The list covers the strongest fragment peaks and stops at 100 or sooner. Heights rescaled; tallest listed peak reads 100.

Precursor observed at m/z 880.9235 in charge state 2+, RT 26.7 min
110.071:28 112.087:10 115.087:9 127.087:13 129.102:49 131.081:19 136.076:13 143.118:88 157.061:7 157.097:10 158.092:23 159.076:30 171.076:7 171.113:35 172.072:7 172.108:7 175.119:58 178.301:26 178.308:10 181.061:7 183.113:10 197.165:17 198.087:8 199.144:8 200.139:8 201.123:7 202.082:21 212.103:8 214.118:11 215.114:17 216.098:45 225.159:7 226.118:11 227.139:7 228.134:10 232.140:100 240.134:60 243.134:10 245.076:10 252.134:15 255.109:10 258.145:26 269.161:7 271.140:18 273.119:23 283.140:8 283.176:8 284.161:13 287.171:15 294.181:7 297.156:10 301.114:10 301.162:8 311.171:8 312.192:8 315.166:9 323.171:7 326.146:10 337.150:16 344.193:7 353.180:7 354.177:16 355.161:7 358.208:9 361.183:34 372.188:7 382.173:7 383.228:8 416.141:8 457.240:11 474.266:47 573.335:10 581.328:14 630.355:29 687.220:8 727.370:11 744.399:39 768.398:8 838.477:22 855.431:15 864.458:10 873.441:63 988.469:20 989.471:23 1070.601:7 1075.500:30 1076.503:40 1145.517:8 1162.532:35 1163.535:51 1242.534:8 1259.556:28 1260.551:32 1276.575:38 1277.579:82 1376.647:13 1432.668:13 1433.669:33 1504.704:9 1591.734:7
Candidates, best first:
* GISAGVNSSDENGVLEGR	0.99
Modifications: none
Molecular formula: C70H117N23O30
Source protein: protein-glutamine gamma-glutamyltransferase (O3P69_015979, A0AAW0T978)
Taxon: Scylla paramamosain
Residues whose order the peaks leave open: G1-I2, G5-V6
Peaks accounted for: 175.12 -> y1; 232.14 -> y2; 361.18 -> y3; 474.27 -> y4; 573.34 -> y5; 630.36 -> y6; 744.40 -> y7; 873.44 -> y8; 988.47 -> y9; 1075.50 -> y10; 1162.53 -> y11; 1276.58 -> y12; 1432.67 -> y14; 171.11 -> b2; 258.15 -> b3; 158.09 -> y1-NH3; 215.11 -> y2-NH3; 457.24 -> y4-NH3; 727.37 -> y7-NH3; 855.43 -> y8-H2O; 1259.56 -> y12-NH3; 240.13 -> b3-H2O; 311.17 -> b4-H2O; 143.12 -> a2; 129.10 -> int. GV-CO; 131.08 -> int. SA-CO; 157.10 -> int. GV; 159.08 -> int. SA; 172.07 -> int. NG; 183.11 -> int. IS-H2O; 198.09 -> int. SAG-H2O; 201.12 -> int. IS; 202.08 -> int. NS; 214.12 -> int. VN; 216.10 -> int. SAG; 228.13 -> int. AGV; 243.13 -> int. LE; 245.08 -> int. DE; 271.14 -> int. GVN; 301.11 -> int. ENG; 315.17 -> int. SAGV; 416.14 -> int. DENG; 112.09 -> R-NH3 immonium; 989.47 -> y9 isotope; 1076.50 -> y10 isotope; 1260.55 -> y12-NH3 isotope

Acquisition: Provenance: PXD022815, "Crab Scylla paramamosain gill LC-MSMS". The sample derives from Scylla paramamosain. Peptides were produced with trypsin as the protease. Instrument: Orbitrap Fusion Lumos (fragmentation by HCD).